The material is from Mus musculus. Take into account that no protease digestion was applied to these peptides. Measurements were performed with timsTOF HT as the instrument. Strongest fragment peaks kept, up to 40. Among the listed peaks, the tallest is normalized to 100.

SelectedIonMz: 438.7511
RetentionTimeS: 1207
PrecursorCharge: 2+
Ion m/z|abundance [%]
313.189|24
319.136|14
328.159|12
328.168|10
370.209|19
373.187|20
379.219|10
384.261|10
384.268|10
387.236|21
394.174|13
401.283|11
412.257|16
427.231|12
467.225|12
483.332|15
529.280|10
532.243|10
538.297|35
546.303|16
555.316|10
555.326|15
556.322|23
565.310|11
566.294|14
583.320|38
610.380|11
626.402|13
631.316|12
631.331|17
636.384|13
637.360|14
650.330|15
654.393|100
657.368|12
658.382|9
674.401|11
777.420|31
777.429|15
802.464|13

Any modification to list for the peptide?
No, nothing to report.

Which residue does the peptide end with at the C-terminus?
G (glycine).

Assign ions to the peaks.
394.174 y4, 777.429 y8, 384.261 b4, 483.332 b5 +V, 654.393 b7 +NG, 636.384 b7-H2O, 637.360 b7-NH3, 626.402 a7, 370.209 internal-VGVN

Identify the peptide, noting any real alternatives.
VKVGVNGFG
Match probability: 0.99
Other possibilities: none found

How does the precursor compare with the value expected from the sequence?
+1.3 ppm, based on a calculated m/z of 438.7505.

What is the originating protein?
Glyceraldehyde-3-phosphate dehydrogenase (Gapdh, P16858), residues 2 to 10 (shared; other genes: 2).